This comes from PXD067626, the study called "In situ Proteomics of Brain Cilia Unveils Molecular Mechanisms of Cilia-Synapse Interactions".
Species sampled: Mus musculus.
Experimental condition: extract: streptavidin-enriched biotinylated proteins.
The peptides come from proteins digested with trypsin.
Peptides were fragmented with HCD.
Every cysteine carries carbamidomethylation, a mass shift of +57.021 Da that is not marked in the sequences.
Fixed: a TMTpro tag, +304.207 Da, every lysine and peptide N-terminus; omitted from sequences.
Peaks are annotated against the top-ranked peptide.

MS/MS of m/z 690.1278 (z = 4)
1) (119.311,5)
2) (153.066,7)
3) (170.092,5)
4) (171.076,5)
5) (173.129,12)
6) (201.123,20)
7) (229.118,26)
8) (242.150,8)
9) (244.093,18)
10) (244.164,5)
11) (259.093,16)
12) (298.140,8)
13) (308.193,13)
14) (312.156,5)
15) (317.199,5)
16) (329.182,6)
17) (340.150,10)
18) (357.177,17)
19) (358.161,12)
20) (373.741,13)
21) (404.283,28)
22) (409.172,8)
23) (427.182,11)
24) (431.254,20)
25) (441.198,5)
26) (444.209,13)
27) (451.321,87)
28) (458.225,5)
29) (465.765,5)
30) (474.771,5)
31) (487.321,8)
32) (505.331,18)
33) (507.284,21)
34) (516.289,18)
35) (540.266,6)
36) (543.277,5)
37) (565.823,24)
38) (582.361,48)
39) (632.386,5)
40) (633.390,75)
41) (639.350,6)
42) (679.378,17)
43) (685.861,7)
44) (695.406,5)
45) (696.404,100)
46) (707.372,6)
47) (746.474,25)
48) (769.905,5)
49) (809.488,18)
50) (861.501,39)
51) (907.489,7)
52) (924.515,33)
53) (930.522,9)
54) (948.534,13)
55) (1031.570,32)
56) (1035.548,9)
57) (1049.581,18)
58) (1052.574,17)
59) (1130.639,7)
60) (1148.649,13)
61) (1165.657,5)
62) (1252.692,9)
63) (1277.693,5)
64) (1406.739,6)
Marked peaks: 173.129 [int. TV-CO]; 201.123 [int. TV]; 229.118 [int. LD]; 242.150 [int. QL]; 244.093 [int. QD]; 259.093 [int. EE]; 329.182 [int. SLQ]; 340.150 [int. VEE-H2O]; 357.177 [int. QLD]; 358.161 [int. VEE]; 404.283 [b1]; 444.209 [int. QLDS]; 451.321 [y1]; 458.225 [int. TQLD]; 487.321 [b2-H2O]; 505.331 [b2]; 582.361 [y2]; 633.390 [b3]; 679.378 [y3-NH3]; 696.404 [y3]; 746.474 [b4]; 809.488 [y4]; 861.501 [b5]; 907.489 [y5-NH3]; 924.515 [y5]; 930.522 [b6-H2O]; 948.534 [b6]; 1031.570 [b7-H2O]; 1035.548 [y6-NH3]; 1049.581 [b7]; 1052.574 [y6]; 1130.639 [b8-H2O]; 1148.649 [b8]; 1165.657 [y7]; 1252.692 [y8]; 1277.693 [b9]; 1406.739 [b10]
Proposed peptide: VTQLDSTVEEVSLQDINMK
Assignment confidence: firm
Chemical formula: C106[13C]14H203N25[15N]4O41S
Error: +2.1 ppm
Explained intensity: 78%
Bonds covered: 18 of 18
From protein: Actin-binding protein WASF3 (Wasf3, Q8VHI6)
Protein positions: 80-98
Precursor neutral mass: 2756.482 Da